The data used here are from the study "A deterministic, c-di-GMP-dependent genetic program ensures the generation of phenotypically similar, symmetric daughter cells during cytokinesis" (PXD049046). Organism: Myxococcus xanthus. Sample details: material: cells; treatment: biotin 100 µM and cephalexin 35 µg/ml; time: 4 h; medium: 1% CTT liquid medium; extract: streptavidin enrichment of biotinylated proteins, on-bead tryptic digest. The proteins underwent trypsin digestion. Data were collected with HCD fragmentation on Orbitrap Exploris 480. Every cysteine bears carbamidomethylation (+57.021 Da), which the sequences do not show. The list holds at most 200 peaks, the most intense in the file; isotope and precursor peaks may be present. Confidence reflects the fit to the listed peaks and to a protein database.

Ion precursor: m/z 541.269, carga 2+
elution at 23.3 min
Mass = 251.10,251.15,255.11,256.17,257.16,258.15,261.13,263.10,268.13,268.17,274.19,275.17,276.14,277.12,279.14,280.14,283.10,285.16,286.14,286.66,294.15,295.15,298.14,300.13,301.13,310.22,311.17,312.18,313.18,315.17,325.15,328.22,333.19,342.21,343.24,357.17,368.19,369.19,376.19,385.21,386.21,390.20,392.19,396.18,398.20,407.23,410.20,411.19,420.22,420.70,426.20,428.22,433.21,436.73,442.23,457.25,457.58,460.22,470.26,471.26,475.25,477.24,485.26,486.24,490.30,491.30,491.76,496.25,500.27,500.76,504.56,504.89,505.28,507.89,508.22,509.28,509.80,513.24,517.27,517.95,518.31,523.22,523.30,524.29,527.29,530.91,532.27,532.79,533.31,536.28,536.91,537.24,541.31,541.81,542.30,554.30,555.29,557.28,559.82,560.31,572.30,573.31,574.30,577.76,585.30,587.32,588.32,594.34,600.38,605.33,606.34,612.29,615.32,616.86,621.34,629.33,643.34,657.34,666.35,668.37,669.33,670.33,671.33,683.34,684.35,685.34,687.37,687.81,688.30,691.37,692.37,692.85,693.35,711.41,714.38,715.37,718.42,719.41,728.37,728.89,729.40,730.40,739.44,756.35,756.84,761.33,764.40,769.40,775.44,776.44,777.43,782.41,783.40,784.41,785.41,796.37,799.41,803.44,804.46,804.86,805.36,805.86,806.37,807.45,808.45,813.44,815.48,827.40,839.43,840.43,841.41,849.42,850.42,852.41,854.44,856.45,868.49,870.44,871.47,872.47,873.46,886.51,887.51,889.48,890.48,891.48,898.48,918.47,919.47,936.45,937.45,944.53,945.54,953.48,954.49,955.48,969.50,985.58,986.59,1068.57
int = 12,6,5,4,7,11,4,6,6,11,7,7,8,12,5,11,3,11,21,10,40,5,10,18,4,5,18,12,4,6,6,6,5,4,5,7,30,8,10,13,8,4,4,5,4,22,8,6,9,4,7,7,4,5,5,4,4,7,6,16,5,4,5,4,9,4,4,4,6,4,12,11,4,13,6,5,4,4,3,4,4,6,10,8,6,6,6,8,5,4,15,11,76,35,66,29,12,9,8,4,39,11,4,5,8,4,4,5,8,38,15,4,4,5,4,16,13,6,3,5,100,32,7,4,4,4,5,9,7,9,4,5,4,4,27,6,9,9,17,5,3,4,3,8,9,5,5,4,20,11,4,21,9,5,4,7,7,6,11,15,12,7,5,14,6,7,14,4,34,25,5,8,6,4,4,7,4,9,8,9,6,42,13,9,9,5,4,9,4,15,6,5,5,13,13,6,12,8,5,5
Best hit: GANGIDFLM[+15.9949]K (confidence 99%)
Mods: oxidation on M9 | Monoisotopic mass: 1080.5274 Da | Backbone bonds with an ion: 7 of 9 | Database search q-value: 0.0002 | Neutral mass: 1080.523 Da | Stretches of unproven order: G1-A2, M9-K10
Identified fragments: y2-H2O 276.14, y2-NH3 277.12, b4-NH3 283.10, internal NGI 285.16, internal GID 286.14, y2 294.15, y2 iso1 295.15, b4 300.13, b4 iso1 301.13, y3-CH4SO 343.24, internal IDF 376.19, y3-NH3 390.20, b5-NH3 396.18, y3 407.23, y7++ 420.22, internal GIDF 433.21, y8++ 477.24, y4-CH4SO 490.30, y4-CH4SO iso1 491.30, prec-H2O++ 532.27, y4 554.30, y5-CH4SO 605.33, y5-CH4SO iso1 606.34, y5 669.33, y5 iso1 670.33, y6-CH4SO 718.42, y6-H2O 764.40, y7-CH4SO 775.44, y7-CH4SO iso1 776.44, y6 782.41, y7 839.43, y7 iso1 840.43, y8-CH4SO 889.48, y8-CH4SO iso1 890.48, y8-CH4SO iso2 891.48, y8-NH3 936.45, y8-NH3 iso1 937.45, y8 953.48, y8 iso1 954.49